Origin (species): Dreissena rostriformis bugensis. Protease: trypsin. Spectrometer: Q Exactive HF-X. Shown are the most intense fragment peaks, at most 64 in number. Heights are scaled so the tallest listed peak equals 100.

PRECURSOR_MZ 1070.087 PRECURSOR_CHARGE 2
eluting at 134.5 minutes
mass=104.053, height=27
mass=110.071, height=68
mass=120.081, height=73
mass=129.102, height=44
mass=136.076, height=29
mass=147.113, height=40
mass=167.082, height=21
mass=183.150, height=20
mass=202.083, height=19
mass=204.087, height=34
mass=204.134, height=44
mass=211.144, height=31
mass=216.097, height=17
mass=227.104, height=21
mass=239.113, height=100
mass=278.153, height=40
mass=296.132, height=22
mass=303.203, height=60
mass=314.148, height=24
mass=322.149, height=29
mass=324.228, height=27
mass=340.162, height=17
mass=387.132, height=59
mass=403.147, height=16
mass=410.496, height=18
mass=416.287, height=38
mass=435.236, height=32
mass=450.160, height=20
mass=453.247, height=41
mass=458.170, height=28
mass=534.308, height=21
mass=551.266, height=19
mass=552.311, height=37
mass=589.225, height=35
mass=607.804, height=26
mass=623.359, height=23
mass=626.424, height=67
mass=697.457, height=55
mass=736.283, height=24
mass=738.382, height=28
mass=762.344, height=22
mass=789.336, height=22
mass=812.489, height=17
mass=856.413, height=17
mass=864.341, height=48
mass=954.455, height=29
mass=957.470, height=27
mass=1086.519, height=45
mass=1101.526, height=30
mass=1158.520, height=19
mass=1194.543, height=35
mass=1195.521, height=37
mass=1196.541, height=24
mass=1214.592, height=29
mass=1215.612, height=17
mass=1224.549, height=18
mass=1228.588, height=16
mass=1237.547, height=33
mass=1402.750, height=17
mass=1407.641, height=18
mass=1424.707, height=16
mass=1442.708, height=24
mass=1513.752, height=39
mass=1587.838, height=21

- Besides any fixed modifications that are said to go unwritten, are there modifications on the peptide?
  None.

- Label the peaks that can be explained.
  y1 +K	147.11
y2 +G	204.13
y3 +V	303.20
y4 +I	416.29
y6 +PI	626.42
y7 +A	697.46
y8 +D	812.49
y15	1587.84
b2 +HT	239.11
b3 +T	340.16
b4 +I	453.25
b5 +V	552.31
b6 +A	623.36
b7 +D	738.38
b9 +SE	954.46
b10 +F	1101.53
b10++	551.27
b11 +L	1214.59
b11++	607.80
b13 +LD	1442.71
b14 +A	1513.75
y1-H2O	129.10
b3-H2O	322.15
b4-H2O	435.24
b5-H2O	534.31
b13-H2O	1424.71
int. PI-CO	183.15
int. PI	211.14
int. PII	324.23
int. ADSE	403.15
Imm-H	110.07
Imm-F	120.08

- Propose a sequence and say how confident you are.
  - HTTIVADSEFLLDAPIIVGK: firm

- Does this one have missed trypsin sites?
  The peptide contains none.

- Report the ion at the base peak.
  The peak at m/z 239.113 belongs to b2, i.e. the first 2 residues (HT), charge 1+.

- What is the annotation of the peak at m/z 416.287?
  That peak, m/z 416.287, is y4: the last 4 residues (IVGK), charge 1+.

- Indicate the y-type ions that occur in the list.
  y1, y2, y3, y4, y6, y7, y8 and y15.